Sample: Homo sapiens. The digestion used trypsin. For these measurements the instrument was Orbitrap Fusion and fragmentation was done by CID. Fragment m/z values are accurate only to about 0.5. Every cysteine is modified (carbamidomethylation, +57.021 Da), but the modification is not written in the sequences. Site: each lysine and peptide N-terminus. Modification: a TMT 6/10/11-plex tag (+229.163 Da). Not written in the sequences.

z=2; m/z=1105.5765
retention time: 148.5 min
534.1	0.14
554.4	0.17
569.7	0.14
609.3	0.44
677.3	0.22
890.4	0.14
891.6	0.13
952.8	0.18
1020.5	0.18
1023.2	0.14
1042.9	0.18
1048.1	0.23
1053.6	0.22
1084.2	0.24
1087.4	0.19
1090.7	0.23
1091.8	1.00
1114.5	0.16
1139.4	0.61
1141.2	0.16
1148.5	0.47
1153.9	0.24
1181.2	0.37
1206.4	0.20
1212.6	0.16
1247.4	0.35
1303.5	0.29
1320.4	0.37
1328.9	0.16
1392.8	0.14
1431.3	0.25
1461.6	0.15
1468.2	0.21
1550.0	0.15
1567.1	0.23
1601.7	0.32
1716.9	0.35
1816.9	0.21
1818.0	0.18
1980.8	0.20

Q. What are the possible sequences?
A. YTDCLQFYVNSTLK
Est. probability: 99%

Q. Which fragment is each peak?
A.
y4: 677.3
y6: 890.4
y7: 1053.6
y9: 1328.9
y11: 1601.7
y12: 1716.9
b3: 609.3
b8: 1320.4
b7-H2O: 1139.4
b8-NH3: 1303.5
b13-H2O: 1816.9